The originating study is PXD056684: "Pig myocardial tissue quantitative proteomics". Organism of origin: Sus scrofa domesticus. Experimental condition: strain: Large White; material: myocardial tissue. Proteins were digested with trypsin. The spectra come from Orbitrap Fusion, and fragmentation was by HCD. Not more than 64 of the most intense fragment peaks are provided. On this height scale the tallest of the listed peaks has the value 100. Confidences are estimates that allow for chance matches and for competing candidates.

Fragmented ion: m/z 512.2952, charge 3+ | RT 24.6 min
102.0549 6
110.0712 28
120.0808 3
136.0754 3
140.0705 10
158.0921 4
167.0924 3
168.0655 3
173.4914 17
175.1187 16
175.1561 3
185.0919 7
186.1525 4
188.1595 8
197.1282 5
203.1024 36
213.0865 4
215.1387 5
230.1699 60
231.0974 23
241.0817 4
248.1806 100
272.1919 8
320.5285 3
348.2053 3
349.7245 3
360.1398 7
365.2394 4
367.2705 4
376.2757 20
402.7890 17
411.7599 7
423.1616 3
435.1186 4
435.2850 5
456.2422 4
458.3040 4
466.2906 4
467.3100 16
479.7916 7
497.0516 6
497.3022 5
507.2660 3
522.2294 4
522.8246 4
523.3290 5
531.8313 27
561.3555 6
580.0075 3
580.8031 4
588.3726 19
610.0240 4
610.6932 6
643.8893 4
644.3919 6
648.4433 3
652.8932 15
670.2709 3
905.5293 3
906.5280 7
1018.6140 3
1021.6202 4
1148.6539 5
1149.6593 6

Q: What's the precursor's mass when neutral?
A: 1533.864 Da, i.e. (m/z − 1.00728) × 3.

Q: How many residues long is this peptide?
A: 9 residues long.

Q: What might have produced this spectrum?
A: TEELEEAK(tmt)K(tmt)
P(correct): 99%

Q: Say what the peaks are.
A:
  376.2757 y1
  367.2705 y2^2+
  402.7890 y3^2+
  467.3100 y4^2+
  531.8313 y5^2+
  588.3726 y6^2+
  652.8932 y7^2+
  231.0974 b2
  360.1398 b3
  458.3040 y4-18^2+
  522.8246 y5-18^2+
  643.8893 y7-18^2+
  213.0865 b2-18
  203.1024 a2
  102.0549 Imm-E
  230.1699 whole tag
  644.3919 y7-18^2+ isotope

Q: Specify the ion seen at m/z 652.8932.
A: m/z 652.8932 represents y7^2+, namely the last 7 residues (ELEEAKK), charge 2+.